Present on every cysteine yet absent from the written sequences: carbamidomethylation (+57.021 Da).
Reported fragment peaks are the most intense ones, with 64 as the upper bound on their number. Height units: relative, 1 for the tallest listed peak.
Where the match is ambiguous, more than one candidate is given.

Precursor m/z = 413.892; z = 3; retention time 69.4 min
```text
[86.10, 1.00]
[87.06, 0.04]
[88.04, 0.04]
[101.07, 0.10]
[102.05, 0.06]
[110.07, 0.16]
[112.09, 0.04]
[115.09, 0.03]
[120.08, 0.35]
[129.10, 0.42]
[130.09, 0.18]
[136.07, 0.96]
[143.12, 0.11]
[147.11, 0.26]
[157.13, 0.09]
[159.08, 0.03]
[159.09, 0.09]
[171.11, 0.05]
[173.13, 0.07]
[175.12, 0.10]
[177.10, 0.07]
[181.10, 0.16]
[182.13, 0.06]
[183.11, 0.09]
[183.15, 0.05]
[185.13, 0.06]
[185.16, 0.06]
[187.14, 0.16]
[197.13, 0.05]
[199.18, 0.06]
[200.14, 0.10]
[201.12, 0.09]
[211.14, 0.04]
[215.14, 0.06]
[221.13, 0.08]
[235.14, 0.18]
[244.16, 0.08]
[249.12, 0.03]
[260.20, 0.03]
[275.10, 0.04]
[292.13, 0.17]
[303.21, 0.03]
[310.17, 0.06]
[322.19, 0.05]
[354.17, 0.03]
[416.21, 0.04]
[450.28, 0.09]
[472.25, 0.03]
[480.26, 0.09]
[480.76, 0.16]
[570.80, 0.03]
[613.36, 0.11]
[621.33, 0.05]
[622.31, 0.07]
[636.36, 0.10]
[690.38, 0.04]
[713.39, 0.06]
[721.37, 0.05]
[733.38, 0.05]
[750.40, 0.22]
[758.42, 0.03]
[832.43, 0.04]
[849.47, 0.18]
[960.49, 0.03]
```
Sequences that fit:
#1 VYQVNWFRK (near certain)
Elemental formula: C60H86N16O13 | Theoretical neutral mass: 1238.6560 Da | Stretches of unproven order: V1-Q3
Annotated peaks:
147.11	y1+
303.21	y2+
450.28	y3+
636.36	y4+
750.40	y5+
849.47	y6+
129.10	y1-H2O+
130.09	y1-NH3+
733.38	y5-NH3+
960.49	y7-NH3+
480.76	y7-NH3++
235.14	a2+
292.13	int YQ
87.06	Imm-N
101.07	Imm-Q
112.09	Imm-R-NH3
120.08	Imm-F
136.07	Imm-Y
159.09	Imm-W

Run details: Sample details: organism: Homo sapiens; material: dental calculus (archaeological). Protein digestion was performed with trypsin. Instrument used: Q Exactive Plus. Fragmentation used: HCD.